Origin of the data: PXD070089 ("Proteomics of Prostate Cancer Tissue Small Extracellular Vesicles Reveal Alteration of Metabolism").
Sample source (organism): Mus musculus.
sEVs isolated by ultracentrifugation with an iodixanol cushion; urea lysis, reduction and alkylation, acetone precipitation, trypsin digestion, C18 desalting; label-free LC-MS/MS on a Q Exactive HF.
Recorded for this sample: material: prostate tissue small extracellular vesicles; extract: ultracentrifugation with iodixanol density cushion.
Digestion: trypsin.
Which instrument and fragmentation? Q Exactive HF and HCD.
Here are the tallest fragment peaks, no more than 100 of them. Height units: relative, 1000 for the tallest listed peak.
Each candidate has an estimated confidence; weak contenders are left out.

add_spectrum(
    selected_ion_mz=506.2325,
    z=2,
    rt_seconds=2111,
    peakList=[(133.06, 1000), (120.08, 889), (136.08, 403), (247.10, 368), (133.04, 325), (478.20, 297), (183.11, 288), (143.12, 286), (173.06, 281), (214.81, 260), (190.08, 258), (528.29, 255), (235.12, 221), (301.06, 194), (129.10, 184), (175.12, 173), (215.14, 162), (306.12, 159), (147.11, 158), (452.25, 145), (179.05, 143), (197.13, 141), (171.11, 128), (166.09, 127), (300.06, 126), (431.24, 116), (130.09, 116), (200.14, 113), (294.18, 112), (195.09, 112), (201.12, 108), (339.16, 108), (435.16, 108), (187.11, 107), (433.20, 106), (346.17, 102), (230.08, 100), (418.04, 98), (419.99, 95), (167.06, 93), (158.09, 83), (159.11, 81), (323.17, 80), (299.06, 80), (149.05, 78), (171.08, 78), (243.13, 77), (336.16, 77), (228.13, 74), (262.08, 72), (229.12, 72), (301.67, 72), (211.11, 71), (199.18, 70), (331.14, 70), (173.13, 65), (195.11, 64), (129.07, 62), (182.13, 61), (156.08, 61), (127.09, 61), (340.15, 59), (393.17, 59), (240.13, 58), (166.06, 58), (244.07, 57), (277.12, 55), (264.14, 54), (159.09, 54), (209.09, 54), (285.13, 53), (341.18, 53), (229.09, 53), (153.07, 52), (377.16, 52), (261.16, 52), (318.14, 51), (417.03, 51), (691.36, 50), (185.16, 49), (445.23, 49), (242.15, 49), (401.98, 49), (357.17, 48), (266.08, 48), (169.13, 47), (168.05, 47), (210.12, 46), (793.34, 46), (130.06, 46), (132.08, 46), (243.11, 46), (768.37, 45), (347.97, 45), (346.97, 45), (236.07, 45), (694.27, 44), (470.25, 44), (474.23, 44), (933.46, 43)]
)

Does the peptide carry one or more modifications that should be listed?
Yes, this peptide carries carbamidomethylation on C3.

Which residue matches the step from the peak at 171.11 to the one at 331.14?
The peaks are 160.03 apart, matching cysteine (C) with carbamidomethylation with residue mass 160.03.

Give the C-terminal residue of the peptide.
Asparagine, i.e. N.

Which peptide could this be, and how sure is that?
GLC[+57.0215]TFSVGGN - 0.99

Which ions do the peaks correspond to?
imm(F) = 120.08; imm(C(cam)) = 133.04; y1 = 133.06; a2 = 143.12; b2 = 171.11; y2-NH3 = 173.06; y2 = 190.08; y3-H2O = 229.09; y3-NH3 = 230.08; y3 = 247.10; b3 = 331.14; y4 = 346.17; y5 = 433.20

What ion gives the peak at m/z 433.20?
The peak at m/z 433.20 is y5: the last 5 residues (SVGGN), charge 1+.

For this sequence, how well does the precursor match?
The m/z should be 506.2318 in theory, so the error is +1.3 ppm.

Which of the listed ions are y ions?
y1, y2, y3, y4 and y5.